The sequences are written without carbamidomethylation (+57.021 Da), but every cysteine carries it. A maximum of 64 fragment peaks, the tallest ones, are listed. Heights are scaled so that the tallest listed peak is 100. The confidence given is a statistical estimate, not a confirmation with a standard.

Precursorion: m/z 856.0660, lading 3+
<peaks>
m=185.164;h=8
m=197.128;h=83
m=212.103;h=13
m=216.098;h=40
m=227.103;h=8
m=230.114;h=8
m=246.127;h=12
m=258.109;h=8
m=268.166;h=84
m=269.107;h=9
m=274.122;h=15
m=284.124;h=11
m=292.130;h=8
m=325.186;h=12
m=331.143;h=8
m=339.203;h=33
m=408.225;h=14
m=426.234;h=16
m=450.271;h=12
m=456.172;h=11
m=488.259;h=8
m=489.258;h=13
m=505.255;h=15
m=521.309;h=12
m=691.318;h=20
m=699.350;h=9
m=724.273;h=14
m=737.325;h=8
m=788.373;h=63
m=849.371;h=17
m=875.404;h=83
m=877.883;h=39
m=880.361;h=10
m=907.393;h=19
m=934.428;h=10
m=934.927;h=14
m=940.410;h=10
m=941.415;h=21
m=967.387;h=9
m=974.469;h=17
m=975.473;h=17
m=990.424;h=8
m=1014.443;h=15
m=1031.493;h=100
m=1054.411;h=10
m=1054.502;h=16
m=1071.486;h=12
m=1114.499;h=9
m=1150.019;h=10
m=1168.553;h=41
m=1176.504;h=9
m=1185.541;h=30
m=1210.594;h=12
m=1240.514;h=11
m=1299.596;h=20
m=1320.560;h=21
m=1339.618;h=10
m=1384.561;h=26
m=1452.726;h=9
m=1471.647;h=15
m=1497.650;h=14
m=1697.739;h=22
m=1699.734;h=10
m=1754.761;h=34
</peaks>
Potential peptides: {"PVAASLCIGPEGDMHGVSPGECAVR": 0.99}
PTMs: only the fixed ones; Calculated mass: 2565.1774 Da; Precursor mass error: -0.5 ppm; Intensity explained: 71%; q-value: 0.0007; Order taken from the database: P1-V2, P10-E11, G12-D13, G20-E21, C22-R25
Annotated peaks: b2 = 197.128 | int AAS-H2O = 212.103 | int PE = 227.103 | int AAS = 230.114 | int LC-CO = 246.127 | b3 = 268.166 | int MH = 269.107 | int LC = 274.122 | int GPE = 284.124 | int CIG = 331.143 | b4 = 339.203 | b5-H2O = 408.225 | b5 = 426.234 | y4 = 505.255 | b6-H2O = 521.309 | y6 = 691.318 | b7 = 699.350 | y7 = 788.373 | y16^2 = 849.371 | y8 = 875.404 | y17^2 = 877.883 | y18^2 = 934.428 | y18^2 13C = 934.927 | y9 = 974.469 | y9 13C = 975.473 | y19^2 = 1014.443 | y10 = 1031.493 | y21^2 = 1114.499 | y22^2 = 1150.019 | y11 = 1168.553 | y23^2 = 1185.541 | y12 = 1299.596 | y14 = 1471.647 | y16 = 1697.739 | y17 = 1754.761

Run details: The sample material stems from Dicentrarchus labrax. The peptides result from digestion with trypsin. The instrument used was Q Exactive.